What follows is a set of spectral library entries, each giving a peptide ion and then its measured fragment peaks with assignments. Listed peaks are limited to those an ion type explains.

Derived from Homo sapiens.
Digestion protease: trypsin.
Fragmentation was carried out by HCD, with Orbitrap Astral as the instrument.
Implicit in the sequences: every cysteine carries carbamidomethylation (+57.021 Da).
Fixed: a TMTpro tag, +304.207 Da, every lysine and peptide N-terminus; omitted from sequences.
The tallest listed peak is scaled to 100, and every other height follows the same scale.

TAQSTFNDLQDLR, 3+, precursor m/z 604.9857
120.080 / 88.8 [immonium F]
158.093 / 7.8 [y(1)-17]
175.119 / 26.0 [y(1)]
288.203 / 86.4 [y(2)]
305.213 / 11.6 [whole tag]
377.147 / 15.1 [int FND]
403.229 / 38.8 [y(3)]
406.261 / 45.1 [b(1)]
477.299 / 43.4 [b(2)]
531.288 / 24.9 [y(4)]
644.376 / 56.8 [y(5)]
674.376 / 49.1 [b(4)-18]
759.402 / 21.7 [y(6)]
775.422 / 7.5 [b(5)-18]
856.417 / 10.6 [y(7)-17]
873.441 / 100.0 [y(7)]
1020.509 / 24.1 [y(8)]
1121.548 / 13.4 [y(9)]
Posterior probability: 0.99